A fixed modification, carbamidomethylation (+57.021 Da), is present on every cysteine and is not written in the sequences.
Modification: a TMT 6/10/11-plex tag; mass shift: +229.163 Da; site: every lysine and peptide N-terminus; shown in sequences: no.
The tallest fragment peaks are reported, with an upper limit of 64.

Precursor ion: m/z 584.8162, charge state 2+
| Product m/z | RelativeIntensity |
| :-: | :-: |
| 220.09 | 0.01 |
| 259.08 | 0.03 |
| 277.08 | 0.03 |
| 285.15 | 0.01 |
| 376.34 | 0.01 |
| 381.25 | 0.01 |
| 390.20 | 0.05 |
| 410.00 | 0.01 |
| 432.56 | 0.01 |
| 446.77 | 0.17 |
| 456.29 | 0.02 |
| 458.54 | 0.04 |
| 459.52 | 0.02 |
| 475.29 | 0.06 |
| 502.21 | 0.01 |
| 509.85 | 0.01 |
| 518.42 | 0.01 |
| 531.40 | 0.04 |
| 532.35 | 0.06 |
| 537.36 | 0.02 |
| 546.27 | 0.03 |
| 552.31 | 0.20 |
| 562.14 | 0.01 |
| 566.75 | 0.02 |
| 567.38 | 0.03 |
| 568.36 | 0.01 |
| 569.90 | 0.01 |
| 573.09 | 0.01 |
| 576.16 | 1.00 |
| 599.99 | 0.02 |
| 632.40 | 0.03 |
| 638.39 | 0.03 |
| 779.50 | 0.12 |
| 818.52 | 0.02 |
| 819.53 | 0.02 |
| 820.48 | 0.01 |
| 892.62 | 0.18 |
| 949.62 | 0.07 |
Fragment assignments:
259.08	y3-H2O
277.08	y3
390.20	y4
531.40	b3
576.16	precursor-H2O 2+
632.40	b4
638.39	y6
779.50	b5
892.62	b6
949.62	b7
Interpretation: MAVTFIGNS - 99%
Modified residues: only the fixed ones
Molecular formula: C49[13C]4H86N11[15N]O15S
Mass error: +1.5 ppm
From protein: Tubulin beta chain (TUBB, P07437)
Organism: Homo sapiens
Cleavage: one end was not made by the enzyme
Residues whose order the peaks leave open: M1-V3, N8-S9

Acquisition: Sample from Homo sapiens. Experimental condition: run type: fraction series; strain: Jurkat; material: cells; health: T-cell acute lymphoblastic leukemia cell line; time: 4 hours; tmt channels: vehicle (DMSO) x3, ALV1 1 µM, ALV2 1 µM; fraction: 8. Digestion: trypsin. MS instrument: Orbitrap Fusion Lumos | fragmentation: CID. MS2 resolution: low (0.5 m/z tolerance).